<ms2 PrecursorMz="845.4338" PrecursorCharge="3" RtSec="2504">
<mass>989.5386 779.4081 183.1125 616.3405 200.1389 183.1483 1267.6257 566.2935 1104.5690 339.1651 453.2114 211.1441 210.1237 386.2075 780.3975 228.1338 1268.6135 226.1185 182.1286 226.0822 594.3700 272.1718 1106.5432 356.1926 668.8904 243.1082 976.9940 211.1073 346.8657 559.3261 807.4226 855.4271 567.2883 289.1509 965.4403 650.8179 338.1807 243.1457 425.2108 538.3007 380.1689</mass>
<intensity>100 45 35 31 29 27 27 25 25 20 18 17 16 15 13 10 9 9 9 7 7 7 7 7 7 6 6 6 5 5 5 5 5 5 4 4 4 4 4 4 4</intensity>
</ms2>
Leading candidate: QVQNLLEEANKYDPIYGSSLPR
Conf.: 0.90
Also possible: none in contention
Mods: none; Formula: C112H176N30O37; Theoretical neutral mass: 2533.2813 Da; Precursor error: -0.7 ppm; Explained intensity: 72%; Bond coverage: 9 of 21; Species: Saccharomyces cerevisiae; Measured neutral mass: 2533.280 Da; Residues the ladder does not order: Q1-V2, N4-E7, E8-K11, P14-I15, G17-L20, P21-R22
Assigned peaks:
989.5386 y9
779.4081 y7
616.3405 y6
200.1389 a2
183.1483 int(PI-CO)
1267.6257 y11
566.2935 b5-NH3
1104.5690 y10
339.1651 b3-NH3
453.2114 b4-NH3
211.1441 int(PI)
210.1237 b2-H2O
228.1338 b2
272.1718 y2
356.1926 b3
243.1082 int(QN)
211.1073 b2-NH3
855.4271 y15++
338.1807 b3-H2O
243.1457 int(NK)

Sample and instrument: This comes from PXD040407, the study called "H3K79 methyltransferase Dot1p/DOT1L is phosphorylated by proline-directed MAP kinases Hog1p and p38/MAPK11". The material is from Saccharomyces cerevisiae. Cleaved with trypsin. Analysis was carried out on Q Exactive HF.